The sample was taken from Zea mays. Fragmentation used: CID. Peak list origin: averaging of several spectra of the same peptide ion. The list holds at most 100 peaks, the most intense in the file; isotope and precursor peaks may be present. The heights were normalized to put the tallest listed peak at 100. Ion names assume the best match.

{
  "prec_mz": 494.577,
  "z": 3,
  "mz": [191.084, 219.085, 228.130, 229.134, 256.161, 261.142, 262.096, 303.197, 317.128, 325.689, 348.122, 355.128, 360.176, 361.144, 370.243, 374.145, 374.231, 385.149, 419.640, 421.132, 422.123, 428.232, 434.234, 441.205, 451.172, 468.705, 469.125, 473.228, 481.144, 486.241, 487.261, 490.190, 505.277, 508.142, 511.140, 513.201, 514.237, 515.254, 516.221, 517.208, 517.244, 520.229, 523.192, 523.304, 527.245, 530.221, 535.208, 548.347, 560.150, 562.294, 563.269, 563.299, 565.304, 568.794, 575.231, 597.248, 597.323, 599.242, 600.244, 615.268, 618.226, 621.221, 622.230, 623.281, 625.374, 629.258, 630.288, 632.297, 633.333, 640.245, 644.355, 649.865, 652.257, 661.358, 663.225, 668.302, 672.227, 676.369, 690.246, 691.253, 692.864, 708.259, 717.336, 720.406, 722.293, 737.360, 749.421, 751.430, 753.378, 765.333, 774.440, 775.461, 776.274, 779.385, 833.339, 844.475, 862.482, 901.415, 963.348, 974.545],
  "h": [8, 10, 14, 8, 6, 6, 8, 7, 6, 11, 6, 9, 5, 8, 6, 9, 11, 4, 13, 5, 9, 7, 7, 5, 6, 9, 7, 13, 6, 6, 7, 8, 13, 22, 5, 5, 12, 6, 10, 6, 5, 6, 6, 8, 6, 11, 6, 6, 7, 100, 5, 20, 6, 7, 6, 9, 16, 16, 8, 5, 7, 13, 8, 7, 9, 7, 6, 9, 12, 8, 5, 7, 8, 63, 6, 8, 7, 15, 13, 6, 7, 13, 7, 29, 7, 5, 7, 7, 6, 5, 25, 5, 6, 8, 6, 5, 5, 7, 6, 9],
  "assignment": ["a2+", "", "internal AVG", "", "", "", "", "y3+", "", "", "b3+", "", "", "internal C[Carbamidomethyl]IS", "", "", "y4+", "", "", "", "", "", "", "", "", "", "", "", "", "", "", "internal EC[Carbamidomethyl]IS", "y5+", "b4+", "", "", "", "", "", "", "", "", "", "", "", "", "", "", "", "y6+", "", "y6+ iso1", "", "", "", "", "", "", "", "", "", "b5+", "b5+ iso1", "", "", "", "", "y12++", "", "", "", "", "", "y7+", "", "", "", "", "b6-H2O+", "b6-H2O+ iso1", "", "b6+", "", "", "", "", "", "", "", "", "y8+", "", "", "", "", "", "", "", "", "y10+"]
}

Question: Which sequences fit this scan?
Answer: SMEC[Carbamidomethyl]ISLVGMAVGK
Posterior probability: 99%
Runners-up: none

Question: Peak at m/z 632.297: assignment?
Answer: mz=632.297; ion=y12++; description=the last 12 residues (ECISLVGMAVGK), charge 2+

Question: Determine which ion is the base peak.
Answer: For m/z 562.294, the assignment is y6+: the last 6 residues (GMAVGK), charge 1+.

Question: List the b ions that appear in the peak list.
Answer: b3, b4, b5 and b6.

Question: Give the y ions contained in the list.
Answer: y3, y4, y5, y6, y7, y8, y10 and y12.